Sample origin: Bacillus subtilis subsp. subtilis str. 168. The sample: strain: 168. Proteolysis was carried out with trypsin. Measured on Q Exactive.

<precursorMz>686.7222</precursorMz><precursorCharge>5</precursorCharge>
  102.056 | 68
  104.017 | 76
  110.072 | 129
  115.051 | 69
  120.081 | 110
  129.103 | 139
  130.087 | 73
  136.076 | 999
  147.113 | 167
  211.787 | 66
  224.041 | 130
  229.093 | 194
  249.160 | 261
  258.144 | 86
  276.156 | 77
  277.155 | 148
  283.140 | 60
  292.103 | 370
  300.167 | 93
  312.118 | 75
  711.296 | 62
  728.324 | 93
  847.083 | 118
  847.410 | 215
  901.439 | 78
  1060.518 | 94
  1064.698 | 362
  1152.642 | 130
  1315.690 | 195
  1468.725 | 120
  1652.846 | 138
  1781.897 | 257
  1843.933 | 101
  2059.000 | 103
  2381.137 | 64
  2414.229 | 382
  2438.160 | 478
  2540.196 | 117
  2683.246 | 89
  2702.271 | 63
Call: GGNVEEAAYTGDGEHVNSDFLN[Deamidated]GLHKQEAIEK, probability 0.65; GGNVEEAAYTGDGEHVN[Deamidated]SDFLNGLHKQEAIEK, probability 0.15
Observed mass: 3428.575 Da
Marked peaks for the first candidate: {"102.056": "imm. E", "110.072": "imm. H", "115.051": "b2", "120.081": "imm. F", "129.103": "y1-H2O", "130.087": "y1-NH3", "136.076": "imm. Y", "147.113": "y1", "229.093": "b3", "258.144": "y2-H2O", "276.156": "y2", "711.296": "b8-NH3", "728.324": "b8", "847.083": "y23+++", "901.439": "y24+++", "1152.642": "y10", "1843.933": "y16", "2381.137": "y21", "2438.160": "y22", "2702.271": "y24"}